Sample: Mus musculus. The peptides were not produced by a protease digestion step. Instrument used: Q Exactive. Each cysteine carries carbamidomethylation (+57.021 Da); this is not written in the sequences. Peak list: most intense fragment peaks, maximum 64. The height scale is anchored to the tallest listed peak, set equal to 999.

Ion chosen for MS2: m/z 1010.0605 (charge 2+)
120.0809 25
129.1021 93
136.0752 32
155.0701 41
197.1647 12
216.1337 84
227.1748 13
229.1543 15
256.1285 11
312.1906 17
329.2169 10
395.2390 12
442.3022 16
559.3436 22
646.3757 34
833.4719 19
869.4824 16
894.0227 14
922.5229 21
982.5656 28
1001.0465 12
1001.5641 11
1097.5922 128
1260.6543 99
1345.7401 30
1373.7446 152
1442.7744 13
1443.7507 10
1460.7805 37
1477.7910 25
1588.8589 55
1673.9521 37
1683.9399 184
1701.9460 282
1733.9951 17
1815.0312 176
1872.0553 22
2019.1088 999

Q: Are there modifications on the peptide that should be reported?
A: No reportable modification.

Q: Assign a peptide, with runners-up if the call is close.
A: GLDNIRSILDYISKLLGE (prob. 0.99)

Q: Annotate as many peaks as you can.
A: 136.0752 [immonium Y] | 216.1337 [int. SK] | 227.1748 [int. IL] | 329.2169 [int. ISK] | 442.3022 [int. ISKL] | 559.3436 [y5] | 646.3757 [y6] | 869.4824 [b8] | 922.5229 [y8] | 982.5656 [b9] | 1001.0465 [parent-H2O²⁺] | 1097.5922 [b10] | 1260.6543 [b11] | 1345.7401 [a12] | 1373.7446 [b12] | 1443.7507 [b13-NH3] | 1460.7805 [b13] | 1588.8589 [b14] | 1673.9521 [a15] | 1683.9399 [b15-H2O] | 1701.9460 [b15] | 1815.0312 [b16] | 1872.0553 [b17] | 2019.1088 [parent]

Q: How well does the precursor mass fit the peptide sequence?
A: Referenced to the computed m/z of 1010.0597, the error is +0.8 ppm.

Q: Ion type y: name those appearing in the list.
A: y5, y6 and y8.

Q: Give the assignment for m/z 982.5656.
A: m/z 982.5656 corresponds to b9, i.e. the first 9 residues (GLDNIRSIL), charge 1+.

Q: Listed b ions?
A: b8, b9, b10, b11, b12, b13, b14, b15, b16 and b17.